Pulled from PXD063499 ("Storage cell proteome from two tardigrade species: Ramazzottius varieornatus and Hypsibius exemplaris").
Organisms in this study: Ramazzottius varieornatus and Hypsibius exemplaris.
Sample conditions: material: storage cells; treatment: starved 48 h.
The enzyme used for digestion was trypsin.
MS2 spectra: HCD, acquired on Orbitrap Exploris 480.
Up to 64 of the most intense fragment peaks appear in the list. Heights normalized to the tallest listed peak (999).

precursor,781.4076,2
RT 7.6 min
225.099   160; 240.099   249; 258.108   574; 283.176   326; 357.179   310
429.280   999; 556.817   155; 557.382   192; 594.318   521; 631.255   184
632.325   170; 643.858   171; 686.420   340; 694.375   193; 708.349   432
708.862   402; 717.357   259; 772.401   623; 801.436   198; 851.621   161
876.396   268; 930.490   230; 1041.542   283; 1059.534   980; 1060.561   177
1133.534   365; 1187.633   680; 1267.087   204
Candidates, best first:
* SSTVKEEDEKPGKK - 99%
Calculated mass: 1560.7995 Da
Backbone bonds with an ion: 9 of 13
Protein match: Reelin domain-containing protein (RvY_09979, A0A1D1VB89)
Position in protein: 324-337
Precursor neutral mass: 1560.801 Da
Matched peaks:
  429.280 y(4)
  557.382 y(5)
  686.420 y(6)
  930.490 y(8)
  1059.534 y(9)
  1187.633 y(10)
  594.318 y(10)^2
  643.858 y(11)^2
  694.375 y(12)^2
  632.325 b(6)
  876.396 b(8)
  1133.534 b(10)
  708.349 b(13)^2
  258.108 b(3)-H2O
  357.179 b(4)-H2O
  772.401 precursor-H2O^2
  283.176 int. KPG